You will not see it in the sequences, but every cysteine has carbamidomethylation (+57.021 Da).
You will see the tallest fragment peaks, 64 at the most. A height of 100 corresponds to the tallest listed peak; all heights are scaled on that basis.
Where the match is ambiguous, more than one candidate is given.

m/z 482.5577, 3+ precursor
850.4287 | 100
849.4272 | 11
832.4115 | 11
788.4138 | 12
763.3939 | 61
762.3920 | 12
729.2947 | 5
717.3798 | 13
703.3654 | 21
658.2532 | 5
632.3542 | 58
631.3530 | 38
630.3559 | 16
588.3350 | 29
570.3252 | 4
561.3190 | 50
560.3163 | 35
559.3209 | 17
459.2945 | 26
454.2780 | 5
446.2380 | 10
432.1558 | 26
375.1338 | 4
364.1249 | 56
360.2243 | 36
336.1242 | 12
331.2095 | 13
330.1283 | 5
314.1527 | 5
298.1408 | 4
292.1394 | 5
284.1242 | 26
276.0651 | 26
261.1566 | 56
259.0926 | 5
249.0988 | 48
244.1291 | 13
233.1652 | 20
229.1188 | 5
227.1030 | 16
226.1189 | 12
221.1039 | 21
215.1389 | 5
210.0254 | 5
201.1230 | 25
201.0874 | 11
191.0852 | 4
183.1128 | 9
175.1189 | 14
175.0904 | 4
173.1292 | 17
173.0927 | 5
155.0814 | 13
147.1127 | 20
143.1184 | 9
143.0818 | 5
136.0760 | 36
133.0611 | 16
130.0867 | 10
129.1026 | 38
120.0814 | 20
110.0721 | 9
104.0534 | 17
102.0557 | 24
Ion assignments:
Imm-E	102.0557
y1-H2O	129.1026
y1-NH3	130.0867
y1	147.1127
y2-NH3	244.1291
y2	261.1566
b2	276.0651
internal GPE	284.1242
internal PEA	298.1408
internal EAE	330.1283
y3	360.2243
b3	375.1338
b4	432.1558
y4	459.2945
y5-H2O	570.3252
y5	588.3350
b6	658.2532
y6	717.3798
b7	729.2947
y7	788.4138
First choice: DCVGPEAEEVVNK, near certain, 99%
PTMs: only the fixed ones | Chemical formula: C59H96N16O24S | Monoisotopic mass: 1444.6504 Da | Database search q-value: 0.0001

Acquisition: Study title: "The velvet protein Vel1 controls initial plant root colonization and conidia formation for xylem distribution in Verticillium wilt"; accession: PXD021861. Species of origin: Verticillium dahliae JR2. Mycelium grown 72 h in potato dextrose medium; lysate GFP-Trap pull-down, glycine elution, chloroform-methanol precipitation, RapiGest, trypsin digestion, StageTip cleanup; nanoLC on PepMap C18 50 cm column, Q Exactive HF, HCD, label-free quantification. Sample conditions: strain: JR2; material: mycelium; medium: potato dextrose medium; time: 72 h growth; extract: GFP-Trap affinity pull-down. The sample was digested using trypsin. The experiment used Q Exactive HF as its mass spectrometer. Multiply charged fragments may be listed at their singly charged m/z, since the data were charge-deconvoluted.